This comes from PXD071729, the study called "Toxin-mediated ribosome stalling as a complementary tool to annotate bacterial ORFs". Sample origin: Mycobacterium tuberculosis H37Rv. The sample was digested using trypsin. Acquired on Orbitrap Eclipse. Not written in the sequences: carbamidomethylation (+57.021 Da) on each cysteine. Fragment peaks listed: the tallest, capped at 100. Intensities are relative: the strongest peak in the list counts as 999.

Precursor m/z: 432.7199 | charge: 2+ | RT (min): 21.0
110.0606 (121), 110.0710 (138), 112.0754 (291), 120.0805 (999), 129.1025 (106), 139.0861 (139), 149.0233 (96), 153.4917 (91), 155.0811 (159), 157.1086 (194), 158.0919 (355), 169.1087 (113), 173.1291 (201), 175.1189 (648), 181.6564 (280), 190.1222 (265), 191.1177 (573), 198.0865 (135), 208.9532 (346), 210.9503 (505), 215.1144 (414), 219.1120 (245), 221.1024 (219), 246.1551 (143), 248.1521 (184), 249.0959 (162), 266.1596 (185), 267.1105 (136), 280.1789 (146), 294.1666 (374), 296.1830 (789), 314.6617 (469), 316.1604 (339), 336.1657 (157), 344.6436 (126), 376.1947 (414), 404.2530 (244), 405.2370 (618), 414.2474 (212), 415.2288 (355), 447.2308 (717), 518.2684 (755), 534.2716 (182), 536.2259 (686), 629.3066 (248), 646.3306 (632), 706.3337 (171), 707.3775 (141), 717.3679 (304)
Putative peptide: FAQAAGGSR - almost certain
Modifications: none | Formula: C36H57N13O12 | Calculated mass: 863.4250 Da | Error: +0.3 ppm | Cleavages seen: 6 of 8 | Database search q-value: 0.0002 | Measured neutral mass: 863.425 Da | Order taken from the database: G6-S8
Peak assignments: [(120.0805, "F immonium"), (518.2684, "y6"), (447.2308, "y5"), (175.1189, "y1"), (646.3306, "y7"), (191.1177, "a2"), (314.6617, "y7-H2O^2+"), (215.1144, "y5-H2O^2+"), (376.1947, "y4"), (158.0919, "y1-NH3"), (717.3679, "y8"), (629.3066, "y7-NH3"), (219.1120, "b2"), (157.1086, "y1-H2O")]